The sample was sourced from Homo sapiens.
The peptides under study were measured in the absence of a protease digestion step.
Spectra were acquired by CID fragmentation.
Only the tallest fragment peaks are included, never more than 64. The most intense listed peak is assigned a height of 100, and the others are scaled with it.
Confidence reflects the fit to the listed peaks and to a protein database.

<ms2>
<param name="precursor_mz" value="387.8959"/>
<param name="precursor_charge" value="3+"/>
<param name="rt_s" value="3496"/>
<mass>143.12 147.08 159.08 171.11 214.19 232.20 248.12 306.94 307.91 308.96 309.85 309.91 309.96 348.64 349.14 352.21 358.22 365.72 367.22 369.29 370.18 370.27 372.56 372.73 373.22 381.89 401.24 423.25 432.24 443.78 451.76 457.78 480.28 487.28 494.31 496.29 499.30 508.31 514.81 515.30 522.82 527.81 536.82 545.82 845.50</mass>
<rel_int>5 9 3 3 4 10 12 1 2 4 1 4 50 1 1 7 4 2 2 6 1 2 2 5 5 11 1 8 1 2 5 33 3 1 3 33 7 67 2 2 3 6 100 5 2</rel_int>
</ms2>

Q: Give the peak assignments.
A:
  147.08 y2+
  248.12 y3+
  432.24 y5+
  496.29 y9++
  545.82 y10++
  171.11 b2+
  365.72 b6++
  401.24 b7++
  457.78 b8++
  508.31 b9++
  536.82 b10++
  487.28 y9-H2O++
  499.30 b9-H2O++
  527.81 b10-H2O++
  143.12 a2+
  381.89 parent-H2O+++
  159.08 int(TG)

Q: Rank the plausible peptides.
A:
  AVKFQRAITGA (prob. 0.99)